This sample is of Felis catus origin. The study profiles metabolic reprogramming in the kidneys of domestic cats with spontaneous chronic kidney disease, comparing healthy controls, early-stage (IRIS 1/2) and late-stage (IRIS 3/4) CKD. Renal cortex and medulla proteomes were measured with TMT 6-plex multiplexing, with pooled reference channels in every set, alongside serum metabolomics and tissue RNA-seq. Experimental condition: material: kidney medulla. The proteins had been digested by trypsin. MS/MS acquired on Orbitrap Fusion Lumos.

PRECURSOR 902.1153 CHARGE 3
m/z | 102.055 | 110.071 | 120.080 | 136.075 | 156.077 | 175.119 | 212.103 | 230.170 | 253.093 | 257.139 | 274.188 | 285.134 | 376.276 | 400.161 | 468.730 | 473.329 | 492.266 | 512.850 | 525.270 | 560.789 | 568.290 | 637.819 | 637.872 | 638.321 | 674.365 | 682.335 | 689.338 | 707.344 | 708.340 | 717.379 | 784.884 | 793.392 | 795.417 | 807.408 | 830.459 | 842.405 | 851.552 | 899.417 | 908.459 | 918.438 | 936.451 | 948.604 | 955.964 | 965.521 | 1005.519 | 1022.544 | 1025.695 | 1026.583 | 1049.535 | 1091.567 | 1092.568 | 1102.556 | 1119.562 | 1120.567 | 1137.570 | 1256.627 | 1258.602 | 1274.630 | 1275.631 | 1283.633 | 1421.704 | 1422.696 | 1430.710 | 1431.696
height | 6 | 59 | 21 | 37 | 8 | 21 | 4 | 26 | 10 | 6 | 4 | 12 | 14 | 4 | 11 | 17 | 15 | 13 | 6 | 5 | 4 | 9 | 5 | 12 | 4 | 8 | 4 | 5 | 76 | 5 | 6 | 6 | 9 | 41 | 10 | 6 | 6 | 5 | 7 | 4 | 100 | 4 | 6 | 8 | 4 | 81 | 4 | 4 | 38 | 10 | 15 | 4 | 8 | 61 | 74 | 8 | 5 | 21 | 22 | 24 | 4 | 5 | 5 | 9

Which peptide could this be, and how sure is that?
- [+229.1629]-FDTDVELAYFHN[+0.9840]GGILNYMVR | 99%

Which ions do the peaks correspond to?
175.119: y_1
274.188: y_2
568.290: y_4
682.335: y_5
795.417: y_6
965.521: y_8
1022.544: y_9
1137.570: y_10
1274.630: y_11
637.819: y_11++
1421.704: y_12
492.266: b_2
708.340: b_4
807.408: b_5
936.451: b_6
1049.535: b_7
1120.567: b_8
1283.633: b_9
1430.710: b_10
1005.519: y_9-NH3
918.438: b_6-H2O
1102.556: b_8-H2O
908.459: a_6
253.093: internal HN[+0.9840]
257.139: internal FH-CO
285.134: internal FH
400.161: internal FHN[+0.9840]
102.055: immonium E
110.071: immonium H
120.080: immonium F
136.075: immonium Y
230.170: intact tag
638.321: y_11++ M+1
1275.631: y_11 M+1
1422.696: y_12 M+1